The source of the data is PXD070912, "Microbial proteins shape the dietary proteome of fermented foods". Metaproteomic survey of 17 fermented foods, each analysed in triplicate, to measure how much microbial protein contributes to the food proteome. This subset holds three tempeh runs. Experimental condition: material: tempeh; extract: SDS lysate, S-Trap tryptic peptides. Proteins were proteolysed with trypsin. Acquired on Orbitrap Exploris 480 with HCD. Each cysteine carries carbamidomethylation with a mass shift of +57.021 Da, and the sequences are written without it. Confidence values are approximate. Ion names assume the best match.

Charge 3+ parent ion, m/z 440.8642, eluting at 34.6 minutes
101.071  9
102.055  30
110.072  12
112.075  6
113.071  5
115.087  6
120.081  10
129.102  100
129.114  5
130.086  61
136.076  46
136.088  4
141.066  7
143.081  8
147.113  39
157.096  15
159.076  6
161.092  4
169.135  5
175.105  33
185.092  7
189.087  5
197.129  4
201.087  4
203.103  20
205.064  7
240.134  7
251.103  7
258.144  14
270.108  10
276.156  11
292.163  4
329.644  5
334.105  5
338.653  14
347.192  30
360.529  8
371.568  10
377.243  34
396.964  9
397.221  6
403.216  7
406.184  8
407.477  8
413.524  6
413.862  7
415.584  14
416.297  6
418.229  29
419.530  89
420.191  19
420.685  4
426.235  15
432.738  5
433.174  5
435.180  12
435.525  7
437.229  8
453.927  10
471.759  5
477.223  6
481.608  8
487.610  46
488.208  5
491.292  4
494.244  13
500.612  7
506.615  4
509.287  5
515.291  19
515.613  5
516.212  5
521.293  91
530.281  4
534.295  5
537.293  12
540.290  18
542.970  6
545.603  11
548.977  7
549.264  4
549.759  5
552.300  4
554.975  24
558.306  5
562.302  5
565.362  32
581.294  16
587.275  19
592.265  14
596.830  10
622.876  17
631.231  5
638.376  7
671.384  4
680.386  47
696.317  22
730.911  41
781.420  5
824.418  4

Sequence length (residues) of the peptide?
11 amino acid residues.

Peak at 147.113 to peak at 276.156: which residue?
The step is 129.043; glutamate (E) has residue mass 129.043 and matches it.

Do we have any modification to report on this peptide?
Yes, the peptide carries oxidation on M1.

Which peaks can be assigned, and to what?
immonium E 102.055 | y1-H2O 129.102 | y1-NH3 130.086 | immonium Y 136.076 | b2-CH4SO 141.066 | y1 147.113 | b2 205.064 | y2-H2O 258.144 | b3-CH4SO 270.108 | y2 276.156 | b3 334.105 | y3 347.192 | y4 418.229 | p-CH4SO 3+ 419.530 | b4-CH4SO 433.174 | y8 2+ 494.244 | y9-H2O 2+ 549.759 | y5 581.294 | y10 2+ 587.275 | y6 696.317 | y7 824.418

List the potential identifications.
{"M(+15.99)GEYKDYAAEK": "secure"}